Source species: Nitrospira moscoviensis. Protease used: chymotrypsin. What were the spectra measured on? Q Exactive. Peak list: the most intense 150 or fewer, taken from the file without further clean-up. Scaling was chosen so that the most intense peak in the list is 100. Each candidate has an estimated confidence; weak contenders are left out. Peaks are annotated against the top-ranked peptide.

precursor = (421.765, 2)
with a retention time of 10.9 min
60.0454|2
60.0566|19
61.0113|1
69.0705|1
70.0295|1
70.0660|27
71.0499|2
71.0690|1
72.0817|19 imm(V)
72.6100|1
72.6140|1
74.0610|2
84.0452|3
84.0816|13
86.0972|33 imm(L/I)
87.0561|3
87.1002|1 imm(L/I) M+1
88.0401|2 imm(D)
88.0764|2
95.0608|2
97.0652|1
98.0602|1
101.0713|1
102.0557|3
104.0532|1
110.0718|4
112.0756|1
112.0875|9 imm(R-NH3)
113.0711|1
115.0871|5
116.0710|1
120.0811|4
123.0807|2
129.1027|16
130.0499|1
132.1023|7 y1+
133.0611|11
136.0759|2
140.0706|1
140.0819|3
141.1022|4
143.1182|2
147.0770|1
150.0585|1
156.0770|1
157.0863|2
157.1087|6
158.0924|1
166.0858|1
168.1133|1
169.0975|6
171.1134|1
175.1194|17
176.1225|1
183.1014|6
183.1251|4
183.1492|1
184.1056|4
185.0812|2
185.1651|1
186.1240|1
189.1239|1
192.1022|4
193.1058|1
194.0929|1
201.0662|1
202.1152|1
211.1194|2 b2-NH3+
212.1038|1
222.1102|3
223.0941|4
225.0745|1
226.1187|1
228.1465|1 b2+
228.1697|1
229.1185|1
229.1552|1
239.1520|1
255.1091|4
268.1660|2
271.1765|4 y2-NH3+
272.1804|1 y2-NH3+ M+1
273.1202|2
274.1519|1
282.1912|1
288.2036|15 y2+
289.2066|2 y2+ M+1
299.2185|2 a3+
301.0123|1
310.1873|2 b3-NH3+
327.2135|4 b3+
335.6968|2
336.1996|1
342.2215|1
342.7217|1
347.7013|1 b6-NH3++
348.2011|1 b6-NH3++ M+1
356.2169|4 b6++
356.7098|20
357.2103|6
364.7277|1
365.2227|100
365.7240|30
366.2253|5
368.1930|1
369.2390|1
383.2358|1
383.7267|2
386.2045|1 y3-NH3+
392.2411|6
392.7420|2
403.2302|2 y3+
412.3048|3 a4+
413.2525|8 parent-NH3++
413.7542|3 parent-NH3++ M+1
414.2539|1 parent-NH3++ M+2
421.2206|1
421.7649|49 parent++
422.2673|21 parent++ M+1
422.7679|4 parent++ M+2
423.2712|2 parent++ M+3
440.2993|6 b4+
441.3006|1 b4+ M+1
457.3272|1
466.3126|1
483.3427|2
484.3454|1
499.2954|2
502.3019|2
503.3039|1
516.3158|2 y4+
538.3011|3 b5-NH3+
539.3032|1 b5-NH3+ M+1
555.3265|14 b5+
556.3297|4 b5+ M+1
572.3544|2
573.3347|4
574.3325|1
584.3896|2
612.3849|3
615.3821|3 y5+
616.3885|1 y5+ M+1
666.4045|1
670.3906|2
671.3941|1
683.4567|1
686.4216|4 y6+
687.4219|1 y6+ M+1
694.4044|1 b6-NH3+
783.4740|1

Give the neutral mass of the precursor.
Take the m/z, subtract 1.00728, multiply what remains by 2, and you get 841.515 Da.

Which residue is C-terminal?
L/I, that is, leucine or isoleucine.

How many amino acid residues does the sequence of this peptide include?
Its length is 7 residues.

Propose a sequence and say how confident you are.
1) RAVIDRL (99%)